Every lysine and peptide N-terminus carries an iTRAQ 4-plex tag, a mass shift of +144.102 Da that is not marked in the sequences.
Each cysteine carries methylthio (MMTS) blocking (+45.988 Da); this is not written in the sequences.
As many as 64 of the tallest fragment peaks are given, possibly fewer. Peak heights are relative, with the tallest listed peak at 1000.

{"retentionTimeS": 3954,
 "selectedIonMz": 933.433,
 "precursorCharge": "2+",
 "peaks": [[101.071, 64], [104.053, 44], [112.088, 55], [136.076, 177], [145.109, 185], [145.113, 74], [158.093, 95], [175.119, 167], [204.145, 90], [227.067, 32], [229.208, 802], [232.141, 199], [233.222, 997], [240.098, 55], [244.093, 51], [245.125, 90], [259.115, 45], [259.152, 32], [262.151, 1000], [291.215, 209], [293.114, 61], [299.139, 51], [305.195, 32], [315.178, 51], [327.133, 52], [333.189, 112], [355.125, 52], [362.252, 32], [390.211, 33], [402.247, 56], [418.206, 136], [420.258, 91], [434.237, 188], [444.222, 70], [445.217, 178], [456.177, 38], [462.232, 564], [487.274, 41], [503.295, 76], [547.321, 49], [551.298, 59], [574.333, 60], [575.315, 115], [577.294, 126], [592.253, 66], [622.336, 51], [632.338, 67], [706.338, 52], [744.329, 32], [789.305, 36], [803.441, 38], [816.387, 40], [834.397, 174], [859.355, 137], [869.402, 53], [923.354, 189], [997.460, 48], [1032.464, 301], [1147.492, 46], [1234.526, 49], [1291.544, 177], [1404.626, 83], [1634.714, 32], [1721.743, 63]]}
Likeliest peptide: STELGSDYYELSDSR (99%)
PTMs: only the fixed ones; Formula: C76[13C]3H120N19[15N]O32; Theoretical neutral mass: 1864.8449 Da; Cleavages seen: 12 of 14; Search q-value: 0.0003; Protein match: Microtubule-associated protein 2 (Map2, P20357); Residues: 583-597; Species: Mus musculus; Measured neutral mass: 1864.851 Da; Order not shown by the fragments: L11-D13
Matched peaks:
| m/z | ion |
|---|---|
| 112.088 | R-NH3 immonium |
| 136.076 | Y immonium |
| 145.109 | cleaved tag |
| 158.093 | y1-NH3 |
| 175.119 | y1 |
| 204.145 | a1 |
| 232.141 | b1 |
| 245.125 | y2-NH3 |
| 262.151 | y2 |
| 293.114 | internal YE |
| 299.139 | internal YY-CO |
| 305.195 | a2 |
| 315.178 | b2-H2O |
| 327.133 | internal YY |
| 333.189 | b2 |
| 434.237 | a3 |
| 444.222 | b3-H2O |
| 456.177 | internal YYE |
| 462.232 | b3 |
| 547.321 | a4 |
| 575.315 | b4 |
| 577.294 | y5 |
| 632.338 | b5 |
| 706.338 | y6 |
| 816.387 | b7-H2O |
| 834.397 | b7 |
| 869.402 | y7 |
| 997.460 | b8 |
| 1032.464 | y8 |
| 1147.492 | y9 |
| 1234.526 | y10 |
| 1291.544 | y11 |
| 1404.626 | y12 |
| 1634.714 | y14 |

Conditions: The sample material stems from Mus musculus. Experimental condition: strain: 129S1 background; material: striatal synaptosomes; itraq channels: wild type and Igf2 enhancer knockout striatum pools. The protease used was trypsin. Spectra from Q Exactive.